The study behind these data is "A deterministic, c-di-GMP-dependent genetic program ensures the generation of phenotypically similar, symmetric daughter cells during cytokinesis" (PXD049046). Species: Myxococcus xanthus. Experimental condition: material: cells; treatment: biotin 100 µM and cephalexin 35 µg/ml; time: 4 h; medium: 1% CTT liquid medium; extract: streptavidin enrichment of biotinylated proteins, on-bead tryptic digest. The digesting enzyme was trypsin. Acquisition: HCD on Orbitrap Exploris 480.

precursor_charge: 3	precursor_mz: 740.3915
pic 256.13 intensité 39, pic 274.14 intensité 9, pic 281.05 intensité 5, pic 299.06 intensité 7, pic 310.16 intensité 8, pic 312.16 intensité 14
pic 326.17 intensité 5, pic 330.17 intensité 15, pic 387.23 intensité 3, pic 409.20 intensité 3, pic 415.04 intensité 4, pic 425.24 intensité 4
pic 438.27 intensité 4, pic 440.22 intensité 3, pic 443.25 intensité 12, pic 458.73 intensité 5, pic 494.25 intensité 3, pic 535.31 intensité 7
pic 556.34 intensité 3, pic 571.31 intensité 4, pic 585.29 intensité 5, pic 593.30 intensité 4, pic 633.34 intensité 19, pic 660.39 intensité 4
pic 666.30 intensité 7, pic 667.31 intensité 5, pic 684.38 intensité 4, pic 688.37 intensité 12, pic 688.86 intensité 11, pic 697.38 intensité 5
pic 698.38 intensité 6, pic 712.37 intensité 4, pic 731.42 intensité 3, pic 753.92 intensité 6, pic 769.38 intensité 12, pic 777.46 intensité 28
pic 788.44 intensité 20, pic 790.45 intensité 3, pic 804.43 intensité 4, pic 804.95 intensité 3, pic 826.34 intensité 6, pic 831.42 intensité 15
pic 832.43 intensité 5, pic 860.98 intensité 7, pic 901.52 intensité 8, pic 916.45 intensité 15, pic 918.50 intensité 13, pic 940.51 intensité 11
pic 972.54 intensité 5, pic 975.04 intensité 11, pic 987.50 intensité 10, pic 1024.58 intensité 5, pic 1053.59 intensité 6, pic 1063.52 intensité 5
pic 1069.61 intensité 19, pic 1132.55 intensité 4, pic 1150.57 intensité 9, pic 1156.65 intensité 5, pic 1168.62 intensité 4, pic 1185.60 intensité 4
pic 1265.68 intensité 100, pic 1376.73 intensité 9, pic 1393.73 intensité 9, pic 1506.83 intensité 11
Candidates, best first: {"ARSEEPVFFSPALGAWVVTR": "90%"}
PTMs: none; Elemental formula: C103H155N27O28; Mass error: -0.4 ppm; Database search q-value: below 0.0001; Source protein: Cytochrome P450 family protein (MXAN_4919, Q1D2P8); Residues: 32-51; Protein's organism: Myxococcus xanthus; Observed mass: 2218.153 Da; Residues the ladder does not order: A1-V7, P11-A12, W16-R20
Assignments:
256.13 → int SPA
326.17 → int EPV
458.73 → b8++
535.31 → y10++
660.39 → y5
731.42 → y6
769.38 → b7
788.44 → y7
901.52 → y8
916.45 → b8
987.50 → y18-H2O++
1063.52 → b9
1069.61 → y10
1132.55 → b10-H2O
1150.57 → b10
1156.65 → y11